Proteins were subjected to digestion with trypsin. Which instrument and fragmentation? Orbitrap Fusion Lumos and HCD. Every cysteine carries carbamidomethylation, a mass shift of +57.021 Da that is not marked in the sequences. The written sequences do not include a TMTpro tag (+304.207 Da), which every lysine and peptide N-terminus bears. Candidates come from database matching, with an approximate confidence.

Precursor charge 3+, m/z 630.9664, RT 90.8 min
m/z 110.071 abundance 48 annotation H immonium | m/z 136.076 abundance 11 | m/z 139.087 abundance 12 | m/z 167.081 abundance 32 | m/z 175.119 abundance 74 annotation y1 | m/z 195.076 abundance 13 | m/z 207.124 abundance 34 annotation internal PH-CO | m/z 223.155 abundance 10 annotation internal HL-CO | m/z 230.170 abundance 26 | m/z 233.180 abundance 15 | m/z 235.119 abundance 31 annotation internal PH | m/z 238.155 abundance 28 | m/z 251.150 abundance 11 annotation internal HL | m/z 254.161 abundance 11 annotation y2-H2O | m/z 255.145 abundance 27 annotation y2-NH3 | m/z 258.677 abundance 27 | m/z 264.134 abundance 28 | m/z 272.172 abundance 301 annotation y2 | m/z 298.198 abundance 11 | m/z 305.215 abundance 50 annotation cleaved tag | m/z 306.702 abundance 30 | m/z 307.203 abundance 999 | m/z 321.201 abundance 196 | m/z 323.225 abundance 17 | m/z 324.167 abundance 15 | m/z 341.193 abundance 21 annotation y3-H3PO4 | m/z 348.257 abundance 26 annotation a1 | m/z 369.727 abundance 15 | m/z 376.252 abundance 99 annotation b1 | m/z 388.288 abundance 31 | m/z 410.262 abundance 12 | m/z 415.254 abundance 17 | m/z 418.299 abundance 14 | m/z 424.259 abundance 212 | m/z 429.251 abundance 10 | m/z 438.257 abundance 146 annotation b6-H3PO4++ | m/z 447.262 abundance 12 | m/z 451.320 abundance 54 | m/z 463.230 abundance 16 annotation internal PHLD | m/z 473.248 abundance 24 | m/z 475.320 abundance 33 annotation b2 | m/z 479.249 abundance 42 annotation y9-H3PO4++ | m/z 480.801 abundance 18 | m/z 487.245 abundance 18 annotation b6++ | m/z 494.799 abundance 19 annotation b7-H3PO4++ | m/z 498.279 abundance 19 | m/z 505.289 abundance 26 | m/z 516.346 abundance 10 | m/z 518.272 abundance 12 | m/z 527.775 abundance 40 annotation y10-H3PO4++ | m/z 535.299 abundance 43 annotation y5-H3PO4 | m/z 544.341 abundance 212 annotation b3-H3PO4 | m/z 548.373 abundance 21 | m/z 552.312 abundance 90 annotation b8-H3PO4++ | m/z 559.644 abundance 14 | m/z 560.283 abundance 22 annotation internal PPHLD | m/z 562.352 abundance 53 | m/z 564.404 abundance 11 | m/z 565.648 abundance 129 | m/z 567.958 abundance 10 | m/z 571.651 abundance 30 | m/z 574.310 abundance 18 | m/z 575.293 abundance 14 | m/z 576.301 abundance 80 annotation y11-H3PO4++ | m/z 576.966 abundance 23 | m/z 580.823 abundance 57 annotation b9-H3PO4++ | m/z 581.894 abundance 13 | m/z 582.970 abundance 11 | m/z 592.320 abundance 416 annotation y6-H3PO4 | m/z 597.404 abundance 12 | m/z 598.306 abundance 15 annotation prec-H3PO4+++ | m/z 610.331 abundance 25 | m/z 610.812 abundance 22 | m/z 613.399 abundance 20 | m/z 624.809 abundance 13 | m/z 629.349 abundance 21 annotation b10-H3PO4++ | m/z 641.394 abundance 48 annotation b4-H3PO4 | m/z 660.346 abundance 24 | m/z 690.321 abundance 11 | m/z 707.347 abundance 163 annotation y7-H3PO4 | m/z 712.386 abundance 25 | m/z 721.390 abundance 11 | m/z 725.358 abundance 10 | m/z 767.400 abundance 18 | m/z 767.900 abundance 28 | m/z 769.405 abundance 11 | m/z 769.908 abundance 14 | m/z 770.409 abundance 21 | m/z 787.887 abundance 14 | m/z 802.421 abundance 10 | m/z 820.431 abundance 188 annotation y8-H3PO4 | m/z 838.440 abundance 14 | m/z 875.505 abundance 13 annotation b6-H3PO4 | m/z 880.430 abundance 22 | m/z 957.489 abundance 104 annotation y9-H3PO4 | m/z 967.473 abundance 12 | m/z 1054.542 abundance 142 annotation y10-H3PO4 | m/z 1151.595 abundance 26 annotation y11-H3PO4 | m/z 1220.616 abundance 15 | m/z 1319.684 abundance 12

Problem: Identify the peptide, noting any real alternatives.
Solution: AVS[Phospho]PPHLDGPPS[Phospho]PR
Conf.: 0.99
Competing matches: -